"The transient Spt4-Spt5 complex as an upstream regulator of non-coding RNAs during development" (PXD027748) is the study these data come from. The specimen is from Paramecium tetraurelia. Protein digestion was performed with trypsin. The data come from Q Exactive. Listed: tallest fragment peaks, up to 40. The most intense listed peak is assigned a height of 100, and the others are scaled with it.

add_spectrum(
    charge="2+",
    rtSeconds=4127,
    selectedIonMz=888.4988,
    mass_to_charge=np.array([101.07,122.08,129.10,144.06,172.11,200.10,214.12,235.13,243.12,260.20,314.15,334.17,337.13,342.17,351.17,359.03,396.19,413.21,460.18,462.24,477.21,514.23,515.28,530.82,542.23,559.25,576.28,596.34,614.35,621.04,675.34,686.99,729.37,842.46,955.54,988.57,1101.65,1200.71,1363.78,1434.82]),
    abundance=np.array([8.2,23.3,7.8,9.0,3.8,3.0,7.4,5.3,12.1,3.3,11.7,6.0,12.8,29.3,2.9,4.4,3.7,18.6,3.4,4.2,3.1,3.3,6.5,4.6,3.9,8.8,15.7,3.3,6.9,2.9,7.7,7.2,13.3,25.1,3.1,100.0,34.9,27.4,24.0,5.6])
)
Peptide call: VNQAYVIPTSTKVDIK (0.90)
Elemental formula: C80H134N20O25; Precursor mass error: +0.1 ppm; Intensity explained: 63%; Bonds covered: 7 of 15; Neutral mass: 1774.983 Da; Residues whose order the peaks leave open: V1-N2, P8-D14, I15-K16
Labelled peaks: {"immonium Q": 101.07, "y1-H2O": 129.10, "QA-CO internal": 172.11, "QA internal": 200.10, "b2": 214.12, "y2": 260.20, "NQA internal": 314.15, "AYV internal": 334.17, "b4-NH3": 396.19, "b4": 413.21, "QAYV internal": 462.24, "b5-NH3": 559.25, "b5": 576.28, "PTSTKV internal": 614.35, "b6": 675.34, "y9": 988.57, "y10": 1101.65, "y11": 1200.71, "y12": 1363.78, "y13": 1434.82}